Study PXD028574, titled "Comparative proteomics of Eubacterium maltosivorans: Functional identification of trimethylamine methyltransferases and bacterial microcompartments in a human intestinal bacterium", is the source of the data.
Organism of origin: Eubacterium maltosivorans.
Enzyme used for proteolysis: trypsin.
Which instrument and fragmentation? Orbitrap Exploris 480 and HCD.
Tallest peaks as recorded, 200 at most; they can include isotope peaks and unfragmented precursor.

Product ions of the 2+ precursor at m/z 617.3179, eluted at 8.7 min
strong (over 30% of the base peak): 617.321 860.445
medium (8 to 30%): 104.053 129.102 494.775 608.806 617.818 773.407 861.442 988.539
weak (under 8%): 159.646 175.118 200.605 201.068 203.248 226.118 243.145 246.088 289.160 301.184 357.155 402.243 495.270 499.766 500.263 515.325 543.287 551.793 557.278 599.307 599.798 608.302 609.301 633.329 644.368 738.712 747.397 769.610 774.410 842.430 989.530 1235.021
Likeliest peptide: MNKSEELINR - 99%
Modified residues: none
Formula: C50H88N16O18S
Monoisotopic mass: 1232.6183 Da
Mass error: +2.4 ppm
Share of listed intensity explained: 46%
Source protein: Acetylornithine aminotransferase (argD, A0A4P9C4Y5)
Protein positions: 1-10
Species: Eubacterium maltosivorans
Ions assigned: 860.445 y7+, 861.442 y7+ 13C, 494.775 y8++, 608.806 parent-NH3++, 773.407 y6+, 988.539 y8+, 104.053 imm(M), 644.368 y5+, 402.243 y3+, 551.793 y9++, 243.145 internal NK, 515.325 y4+, 246.088 b2+, 289.160 y2+, 774.410 y6+ 13C, 175.118 y1+, 543.287 y9-NH3++, 608.302 parent-H2O++, 842.430 y7-H2O+, 357.155 b3-NH3+